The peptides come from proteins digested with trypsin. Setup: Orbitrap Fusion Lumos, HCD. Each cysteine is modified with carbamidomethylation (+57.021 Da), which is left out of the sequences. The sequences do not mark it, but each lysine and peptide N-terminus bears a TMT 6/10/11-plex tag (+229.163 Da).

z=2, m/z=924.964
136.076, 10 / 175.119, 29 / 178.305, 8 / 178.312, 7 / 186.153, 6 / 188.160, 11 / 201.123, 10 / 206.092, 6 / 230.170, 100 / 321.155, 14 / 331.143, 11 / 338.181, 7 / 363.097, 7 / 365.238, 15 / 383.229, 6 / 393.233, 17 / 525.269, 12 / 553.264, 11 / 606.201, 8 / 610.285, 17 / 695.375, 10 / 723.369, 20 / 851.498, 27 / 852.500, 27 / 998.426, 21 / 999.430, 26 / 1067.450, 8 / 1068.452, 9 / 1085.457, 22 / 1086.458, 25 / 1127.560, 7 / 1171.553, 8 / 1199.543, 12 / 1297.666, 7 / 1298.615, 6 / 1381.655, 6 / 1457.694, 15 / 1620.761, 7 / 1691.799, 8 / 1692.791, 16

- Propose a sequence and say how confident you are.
  YCGLCDSIVTIYR, probability 99%

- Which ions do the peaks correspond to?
  y_1 175.119 | y_2 338.181 | y_7 851.498 | b_1 393.233 | b_2 553.264 | b_3 610.285 | b_4 723.369 | b_6 998.426 | b_7 1085.457 | y_2-NH3 321.155 | b_7-H2O 1067.450 | a_1 365.238 | a_2 525.269 | a_4 695.375 | internal CGL 331.143 | internal CDS 363.097 | Y immonium 136.076 | intact tag 230.170 | y_7 M+1 852.500 | b_6 M+1 999.430 | b_7-H2O M+1 1068.452 | b_7 M+1 1086.458

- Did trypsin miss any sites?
  Missed sites: 0.

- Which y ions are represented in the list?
  y1, y2 and y7.